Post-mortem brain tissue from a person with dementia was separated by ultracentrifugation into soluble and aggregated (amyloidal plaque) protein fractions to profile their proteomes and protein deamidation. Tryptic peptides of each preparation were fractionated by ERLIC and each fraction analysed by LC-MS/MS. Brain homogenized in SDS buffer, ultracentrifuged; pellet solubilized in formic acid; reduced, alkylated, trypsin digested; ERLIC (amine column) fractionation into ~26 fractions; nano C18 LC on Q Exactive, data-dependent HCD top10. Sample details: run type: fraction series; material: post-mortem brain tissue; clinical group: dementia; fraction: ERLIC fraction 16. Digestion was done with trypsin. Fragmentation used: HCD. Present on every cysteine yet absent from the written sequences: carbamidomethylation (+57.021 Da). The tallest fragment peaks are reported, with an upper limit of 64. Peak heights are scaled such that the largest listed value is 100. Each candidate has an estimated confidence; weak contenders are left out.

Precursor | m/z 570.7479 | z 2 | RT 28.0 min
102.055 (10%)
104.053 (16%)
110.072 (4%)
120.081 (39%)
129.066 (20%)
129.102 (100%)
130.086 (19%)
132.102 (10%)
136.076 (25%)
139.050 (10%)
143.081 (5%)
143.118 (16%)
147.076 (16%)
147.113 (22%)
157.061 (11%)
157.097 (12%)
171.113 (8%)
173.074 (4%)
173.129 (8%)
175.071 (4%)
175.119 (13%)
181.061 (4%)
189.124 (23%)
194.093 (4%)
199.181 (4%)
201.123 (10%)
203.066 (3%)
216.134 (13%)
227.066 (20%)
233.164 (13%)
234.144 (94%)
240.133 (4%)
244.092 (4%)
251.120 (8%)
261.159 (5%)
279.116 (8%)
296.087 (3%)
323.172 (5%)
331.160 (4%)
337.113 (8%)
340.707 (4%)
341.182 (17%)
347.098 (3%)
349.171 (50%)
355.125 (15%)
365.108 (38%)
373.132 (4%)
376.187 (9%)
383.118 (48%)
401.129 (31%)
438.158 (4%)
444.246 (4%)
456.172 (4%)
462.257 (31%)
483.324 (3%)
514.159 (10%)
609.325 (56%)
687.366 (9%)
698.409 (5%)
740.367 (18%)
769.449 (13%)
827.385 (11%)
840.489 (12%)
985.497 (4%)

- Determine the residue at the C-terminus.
  Lysine (K)

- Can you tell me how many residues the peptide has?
  Number of residues: 10.

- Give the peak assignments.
  104.05,imm(M)
120.08,imm(F)
129.10,y1-H2O
130.09,y1-NH3
147.08,internal-SS-CO
147.11,y1
157.06,internal-SS-H2O
175.07,internal-SS
203.07,internal-DS
216.13,y2-H2O
227.07,b2
233.16,internal-FL-CO
234.14,y2
251.12,internal-MF-CO
261.16,internal-FL
279.12,internal-MF
296.09,b3-H2O
331.16,y3-H2O
349.17,y3
373.13,a4
376.19,internal-FLD
383.12,b4-H2O
401.13,b4
444.25,y4-H2O
462.26,y4
514.16,b5-H2O
609.33,y5
740.37,y6
827.39,y7

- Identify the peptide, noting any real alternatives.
    (pyro)-QDSSMFLDSK, 99%

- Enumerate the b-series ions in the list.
  b2 and b4.

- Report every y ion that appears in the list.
  y1, y2, y3, y4, y5, y6 and y7.